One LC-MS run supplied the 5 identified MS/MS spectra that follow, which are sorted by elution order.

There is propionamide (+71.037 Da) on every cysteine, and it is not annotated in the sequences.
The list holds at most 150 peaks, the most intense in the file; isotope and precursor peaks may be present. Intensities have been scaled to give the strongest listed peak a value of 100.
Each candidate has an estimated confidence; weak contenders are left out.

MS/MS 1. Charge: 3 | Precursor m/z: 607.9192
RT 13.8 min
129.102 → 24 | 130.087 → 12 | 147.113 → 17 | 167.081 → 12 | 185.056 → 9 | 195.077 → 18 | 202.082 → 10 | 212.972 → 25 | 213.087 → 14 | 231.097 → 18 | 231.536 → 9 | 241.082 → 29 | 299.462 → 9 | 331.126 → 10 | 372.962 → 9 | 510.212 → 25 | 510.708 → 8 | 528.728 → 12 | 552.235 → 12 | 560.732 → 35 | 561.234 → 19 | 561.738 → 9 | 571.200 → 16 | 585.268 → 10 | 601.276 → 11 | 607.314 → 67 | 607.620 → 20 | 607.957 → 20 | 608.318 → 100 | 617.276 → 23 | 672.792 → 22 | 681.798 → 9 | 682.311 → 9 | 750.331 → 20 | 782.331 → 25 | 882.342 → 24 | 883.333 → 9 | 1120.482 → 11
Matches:
* EESNEITHSQDM[+15.9949]EEK	99%
Mods: oxidation on M12 | Mass error: -0.7 ppm | Taxon: Bos taurus
Fragment ions:
* 129.102 = y1-H2O
* 130.087 = y1-NH3
* 147.113 = y1
* 202.082 = SN internal
* 231.097 = a2
* 241.082 = b2-H2O
* 331.126 = ESN internal
* 510.212 = y8²⁺
* 552.235 = y4
* 560.732 = y9²⁺
* 561.234 = y9²⁺ 13C
* 561.738 = y9²⁺ 13C2
* 571.200 = b5-H2O
* 617.276 = y10²⁺
* 672.792 = y11-H2O²⁺
* 681.798 = y11²⁺
* 750.331 = y13-CH4SO²⁺
* 782.331 = y13²⁺

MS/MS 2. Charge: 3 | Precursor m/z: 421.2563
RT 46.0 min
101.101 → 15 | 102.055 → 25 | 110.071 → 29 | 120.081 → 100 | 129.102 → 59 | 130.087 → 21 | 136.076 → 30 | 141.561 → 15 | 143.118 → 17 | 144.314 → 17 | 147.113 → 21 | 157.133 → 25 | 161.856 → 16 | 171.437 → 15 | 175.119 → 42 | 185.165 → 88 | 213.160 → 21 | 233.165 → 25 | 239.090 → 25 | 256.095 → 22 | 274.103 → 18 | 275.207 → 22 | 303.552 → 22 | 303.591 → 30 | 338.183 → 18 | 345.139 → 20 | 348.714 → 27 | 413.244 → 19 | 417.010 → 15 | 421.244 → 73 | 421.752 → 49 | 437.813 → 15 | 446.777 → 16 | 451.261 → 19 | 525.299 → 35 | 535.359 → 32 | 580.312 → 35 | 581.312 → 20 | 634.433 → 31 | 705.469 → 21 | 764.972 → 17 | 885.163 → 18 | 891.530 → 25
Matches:
* VLASDAAVFLKK	99%
Mods: none | Mass error: +2.3 ppm | Taxon: Bos taurus
Fragment ions:
* 120.081 = imm F
* 129.102 = y1-H2O
* 130.087 = y1-NH3
* 147.113 = y1
* 185.165 = a2
* 213.160 = b2
* 256.095 = ASD-H2O internal
* 274.103 = ASD internal
* 275.207 = y2
* 345.139 = ASDA internal
* 525.299 = y10²⁺
* 535.359 = y4
* 634.433 = y5
* 705.469 = y6
* 891.530 = y8

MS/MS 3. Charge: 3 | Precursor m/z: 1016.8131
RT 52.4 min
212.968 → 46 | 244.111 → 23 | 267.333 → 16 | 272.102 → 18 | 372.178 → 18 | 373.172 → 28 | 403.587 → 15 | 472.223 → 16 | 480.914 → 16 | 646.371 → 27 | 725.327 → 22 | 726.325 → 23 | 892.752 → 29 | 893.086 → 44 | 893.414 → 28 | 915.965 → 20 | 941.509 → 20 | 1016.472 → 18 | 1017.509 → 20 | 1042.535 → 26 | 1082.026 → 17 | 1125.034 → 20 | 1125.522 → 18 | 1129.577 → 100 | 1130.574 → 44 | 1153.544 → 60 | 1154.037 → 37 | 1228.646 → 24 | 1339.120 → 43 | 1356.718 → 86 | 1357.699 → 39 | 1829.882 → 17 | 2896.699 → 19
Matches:
* VGDTPCVGSGGYADNDIGAVSTTGHGESILK	90%
Mods: only the fixed ones | Mass error: +1.1 ppm | Taxon: Bos taurus
Fragment ions:
* 373.172 = b4
* 472.223 = TPCV internal
* 646.371 = y6
* 725.327 = b7-H2O
* 941.509 = y9
* 1042.535 = y10
* 1125.034 = y23²⁺
* 1129.577 = y11
* 1130.574 = y11 13C
* 1153.544 = y24²⁺
* 1154.037 = y24²⁺ 13C
* 1228.646 = y12
* 1356.718 = y14

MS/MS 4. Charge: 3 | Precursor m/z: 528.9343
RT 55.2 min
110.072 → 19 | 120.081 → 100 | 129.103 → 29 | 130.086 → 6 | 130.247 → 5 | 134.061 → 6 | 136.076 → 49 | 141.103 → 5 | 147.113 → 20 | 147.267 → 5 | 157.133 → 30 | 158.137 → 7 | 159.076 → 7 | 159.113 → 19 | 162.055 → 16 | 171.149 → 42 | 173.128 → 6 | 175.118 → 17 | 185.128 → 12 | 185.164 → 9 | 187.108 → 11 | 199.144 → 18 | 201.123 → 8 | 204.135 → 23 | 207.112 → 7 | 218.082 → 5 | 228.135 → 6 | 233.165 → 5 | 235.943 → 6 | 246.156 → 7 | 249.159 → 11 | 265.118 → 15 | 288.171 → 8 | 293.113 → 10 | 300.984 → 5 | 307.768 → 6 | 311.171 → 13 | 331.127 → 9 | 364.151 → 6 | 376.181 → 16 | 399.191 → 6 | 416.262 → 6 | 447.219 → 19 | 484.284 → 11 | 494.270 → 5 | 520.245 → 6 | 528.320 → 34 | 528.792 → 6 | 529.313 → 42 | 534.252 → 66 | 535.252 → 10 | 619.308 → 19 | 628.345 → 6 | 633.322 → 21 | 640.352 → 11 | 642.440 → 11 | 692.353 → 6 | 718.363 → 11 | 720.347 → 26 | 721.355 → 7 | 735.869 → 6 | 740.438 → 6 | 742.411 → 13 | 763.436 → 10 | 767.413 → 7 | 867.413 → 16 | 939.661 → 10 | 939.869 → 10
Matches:
* VVYEAGVFSVSAGDGK	99%
Mods: none | Mass error: -1.3 ppm | Taxon: Bos taurus
Fragment ions:
* 120.081 = imm F
* 129.103 = y1-H2O
* 130.086 = y1-NH3
* 136.076 = imm Y
* 147.113 = y1
* 159.076 = SA internal
* 171.149 = a2
* 187.108 = y2-NH3
* 199.144 = b2
* 204.135 = y2
* 228.135 = AGV internal
* 265.118 = YE-CO internal
* 293.113 = YE internal
* 331.127 = SAGD internal
* 364.151 = YEA internal
* 376.181 = y4
* 447.219 = y5
* 534.252 = y6
* 535.252 = y6 13C
* 619.308 = b6
* 633.322 = y7
* 718.363 = b7
* 720.347 = y8
* 721.355 = y8 13C
* 867.413 = y9

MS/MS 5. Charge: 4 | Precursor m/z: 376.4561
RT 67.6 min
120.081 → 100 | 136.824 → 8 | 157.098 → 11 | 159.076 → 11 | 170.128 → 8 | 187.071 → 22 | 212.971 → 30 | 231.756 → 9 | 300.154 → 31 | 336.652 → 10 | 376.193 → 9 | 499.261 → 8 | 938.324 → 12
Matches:
* DALLFPSFIHSQK	90%
Mods: none | Mass error: +1.6 ppm | Taxon: Bos taurus
Fragment ions:
* 120.081 = imm F
* 159.076 = a2
* 187.071 = b2
* 300.154 = b3
* 499.261 = y4

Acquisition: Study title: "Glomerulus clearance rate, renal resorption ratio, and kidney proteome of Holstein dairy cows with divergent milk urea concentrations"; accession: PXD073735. Biological source: Bos taurus. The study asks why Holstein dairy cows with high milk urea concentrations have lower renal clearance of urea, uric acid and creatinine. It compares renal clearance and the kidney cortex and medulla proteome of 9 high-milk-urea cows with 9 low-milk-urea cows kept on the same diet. Conditions of this sample: strain: German Holstein; material: kidney cortex and medulla; medium: total mixed ration, 15% crude protein. Proteins were digested with trypsin. Instrument for these spectra: Q Exactive HF.